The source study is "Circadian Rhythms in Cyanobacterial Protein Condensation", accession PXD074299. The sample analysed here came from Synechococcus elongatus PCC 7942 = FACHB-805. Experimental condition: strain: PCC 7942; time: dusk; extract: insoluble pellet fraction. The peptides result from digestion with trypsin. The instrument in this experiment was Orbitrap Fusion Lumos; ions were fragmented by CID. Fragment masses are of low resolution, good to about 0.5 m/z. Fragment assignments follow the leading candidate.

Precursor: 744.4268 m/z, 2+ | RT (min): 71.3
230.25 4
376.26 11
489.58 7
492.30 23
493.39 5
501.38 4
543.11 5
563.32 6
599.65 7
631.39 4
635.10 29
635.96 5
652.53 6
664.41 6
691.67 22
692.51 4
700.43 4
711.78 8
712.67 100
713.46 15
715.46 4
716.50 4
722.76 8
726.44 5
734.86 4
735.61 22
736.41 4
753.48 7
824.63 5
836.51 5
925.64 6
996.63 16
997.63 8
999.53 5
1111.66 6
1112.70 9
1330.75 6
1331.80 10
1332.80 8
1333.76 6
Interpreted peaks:
y1	376.26
y3	652.53
y4	753.48
y5	824.63
y6	925.64
y7	996.63
y8	1111.66
b2	492.30
b3	563.32
b4	664.41
b6	836.51
b7	999.53
b8	1112.70
precursor-H2O++	735.61
b2 isotope	493.39
y7 isotope	997.63
Ranking:
- [TMT6plex]-FDATATYIK[TMT6plex] (prob. 99%)
Modifications: a TMT 6/10/11-plex tag on the N-terminus and a TMT 6/10/11-plex tag on K9 | Calculated mass: 1486.8437 Da | Bonds covered: 8 of 8 | Observed mass: 1486.839 Da